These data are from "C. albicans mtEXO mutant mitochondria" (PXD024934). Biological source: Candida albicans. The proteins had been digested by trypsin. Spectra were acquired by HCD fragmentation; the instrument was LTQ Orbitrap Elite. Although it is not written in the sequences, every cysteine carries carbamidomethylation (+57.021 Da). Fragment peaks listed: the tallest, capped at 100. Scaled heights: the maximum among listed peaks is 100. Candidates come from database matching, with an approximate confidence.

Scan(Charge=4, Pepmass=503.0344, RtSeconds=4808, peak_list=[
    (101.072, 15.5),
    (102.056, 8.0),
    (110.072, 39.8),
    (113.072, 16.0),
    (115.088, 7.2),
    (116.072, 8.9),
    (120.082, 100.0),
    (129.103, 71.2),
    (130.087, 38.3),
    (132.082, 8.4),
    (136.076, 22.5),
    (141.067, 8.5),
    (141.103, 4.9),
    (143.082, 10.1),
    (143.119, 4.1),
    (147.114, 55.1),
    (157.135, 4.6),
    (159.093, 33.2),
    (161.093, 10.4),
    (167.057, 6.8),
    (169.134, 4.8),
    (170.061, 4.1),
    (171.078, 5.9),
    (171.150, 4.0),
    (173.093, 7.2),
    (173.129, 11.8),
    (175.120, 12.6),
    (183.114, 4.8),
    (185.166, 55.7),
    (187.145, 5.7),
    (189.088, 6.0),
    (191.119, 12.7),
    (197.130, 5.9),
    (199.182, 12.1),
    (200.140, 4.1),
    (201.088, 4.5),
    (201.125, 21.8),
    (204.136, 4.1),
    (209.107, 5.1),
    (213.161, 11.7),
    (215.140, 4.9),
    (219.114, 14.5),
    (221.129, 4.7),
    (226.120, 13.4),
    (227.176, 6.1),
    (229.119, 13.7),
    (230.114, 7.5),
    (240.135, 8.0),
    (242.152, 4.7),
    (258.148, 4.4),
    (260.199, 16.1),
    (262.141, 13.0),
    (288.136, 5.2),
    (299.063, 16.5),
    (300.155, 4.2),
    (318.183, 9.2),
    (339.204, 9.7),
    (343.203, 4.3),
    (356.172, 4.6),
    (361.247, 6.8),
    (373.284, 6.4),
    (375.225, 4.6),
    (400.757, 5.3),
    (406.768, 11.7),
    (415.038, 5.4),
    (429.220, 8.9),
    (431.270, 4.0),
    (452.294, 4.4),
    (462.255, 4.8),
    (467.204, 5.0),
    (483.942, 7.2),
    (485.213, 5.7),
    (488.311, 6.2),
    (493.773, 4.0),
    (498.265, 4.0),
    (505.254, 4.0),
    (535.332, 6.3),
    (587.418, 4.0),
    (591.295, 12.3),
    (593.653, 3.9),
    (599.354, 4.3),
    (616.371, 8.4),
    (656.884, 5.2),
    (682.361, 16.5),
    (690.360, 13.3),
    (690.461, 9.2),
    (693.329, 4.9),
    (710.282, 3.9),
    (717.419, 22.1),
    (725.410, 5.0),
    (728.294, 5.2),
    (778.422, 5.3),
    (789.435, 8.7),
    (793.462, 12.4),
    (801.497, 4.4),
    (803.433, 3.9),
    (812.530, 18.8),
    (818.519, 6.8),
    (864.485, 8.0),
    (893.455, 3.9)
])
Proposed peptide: LVEAFHAGDEKPQLITLK
Certainty: near certain
Other candidates: n/a
Modifications: none
Monoisotopic mass: 2008.0993 Da
Error: +4.6 ppm
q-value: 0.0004
Protein's organism: Candida albicans
Measured neutral mass: 2008.108 Da
Residues the ladder does not order: L1-V2, E3-F5, A7-D9, E10-K11, P12-Q13
Interpreted peaks: 147.114 [y1], 260.199 [y2], 361.247 [y3], 587.418 [y5], 812.530 [y7], 406.768 [y7++], 535.332 [y9++], 656.884 [y12++], 725.410 [y13++], 483.942 [y13+++], 213.161 [b2], 129.103 [y1-H2O], 130.087 [y1-NH3], 185.166 [a2], 300.155 [VEA internal], 339.204 [PQL internal], 356.172 [AFH internal], 101.072 [immonium Q], 102.056 [immonium E], 110.072 [immonium H], 120.082 [immonium F]